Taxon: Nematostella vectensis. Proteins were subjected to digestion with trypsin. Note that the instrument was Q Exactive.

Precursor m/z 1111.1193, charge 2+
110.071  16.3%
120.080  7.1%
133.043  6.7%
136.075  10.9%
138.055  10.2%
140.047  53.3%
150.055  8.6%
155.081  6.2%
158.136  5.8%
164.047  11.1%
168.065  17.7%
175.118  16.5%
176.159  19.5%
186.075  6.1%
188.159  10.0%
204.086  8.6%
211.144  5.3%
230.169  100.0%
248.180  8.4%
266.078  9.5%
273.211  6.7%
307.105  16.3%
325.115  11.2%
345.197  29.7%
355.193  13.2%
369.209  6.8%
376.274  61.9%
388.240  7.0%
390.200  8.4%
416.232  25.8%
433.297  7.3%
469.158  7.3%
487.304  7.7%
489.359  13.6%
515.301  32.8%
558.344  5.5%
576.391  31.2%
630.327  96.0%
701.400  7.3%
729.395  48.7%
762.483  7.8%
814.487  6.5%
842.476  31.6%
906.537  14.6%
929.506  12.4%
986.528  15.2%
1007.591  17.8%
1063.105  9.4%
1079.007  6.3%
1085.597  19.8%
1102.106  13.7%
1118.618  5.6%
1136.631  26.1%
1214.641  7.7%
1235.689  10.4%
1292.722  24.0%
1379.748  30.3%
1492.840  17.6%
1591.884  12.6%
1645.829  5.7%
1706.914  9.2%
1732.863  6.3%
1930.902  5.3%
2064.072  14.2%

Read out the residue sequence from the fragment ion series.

The precursor ion (m/z 1111.1193, charge 2+) has a neutral mass of 2220.224 Da.

y ladder, read from the C-terminal end, beginning with water plus a proton (19.018):
y1 376.274: +357.256 = K(+229.16)
y2 489.359: +113.085 = L/I
y3 576.391: +87.032 = S
y? 762.483: +186.092 = a gap that may be W, or S + V (this step gives no order)
y? 906.537: +144.054 = a gap that may be G + S (this step gives no order)
y? 1007.591: +101.054 = T
y? 1136.631: +129.040 = E
y? 1235.689: +99.058 = V
y? 1292.722: +57.033 = G
y? 1379.748: +87.026 = S
y? 1492.840: +113.092 = L/I
Last y ion to MH+: 728.39 = a gap (residues unknown)

b series, N-terminal residue first, counted from a proton (1.007):
b1 345.197: +344.190 = D with the terminal +229.16
b2 416.232: +71.035 = A
b3 515.301: +99.069 = V
b4 630.327: +115.026 = D
b5 729.395: +99.068 = V
b6 842.476: +113.081 = L/I
b7 929.506: +87.030 = S
b8 986.528: +57.022 = G
b9 1085.597: +99.069 = V
b10 1214.641: +129.044 = E
b? 1645.829: +431.188 = a gap (residues unknown)
b? 1732.863: +87.034 = S
The last b ion falls 470.36 short of MH+ minus water, which corresponds to a gap that may be K(+229.16) + L/I (this step gives no order)

What the steps support is (tmt)-DAVDVLSGVET[144.054][186.092]SLK(tmt); they leave the rest open. Leu and Ile weigh the same, so both are written L.

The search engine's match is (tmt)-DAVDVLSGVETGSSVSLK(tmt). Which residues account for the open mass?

The gap of 144.054 is GS, calculated 144.053.
The gap of 186.092 is SV, calculated 186.100.
The whole peptide comes to 2220.225 Da, against 2220.224 measured.

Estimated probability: 99%
Fragment matches: tag ion (230.169), b1 (345.197), y1 (376.274), a2 (388.240), b2 (416.232), a3 (487.304), y2 (489.359), b3 (515.301), y3 (576.391), b4 (630.327), a5 (701.400), b5 (729.395), y5 (762.483), a6 (814.487), b6 (842.476), y7 (906.537), b7 (929.506), b8 (986.528), y8 (1007.591), b9 (1085.597), parent-18^2+ (1102.106), y9-18 (1118.618), y9 (1136.631), b10 (1214.641), y10 (1235.689), y11 (1292.722), y12 (1379.748), y13 (1492.840), y14 (1591.884), b15 (1645.829), y15 (1706.914), b16 (1732.863)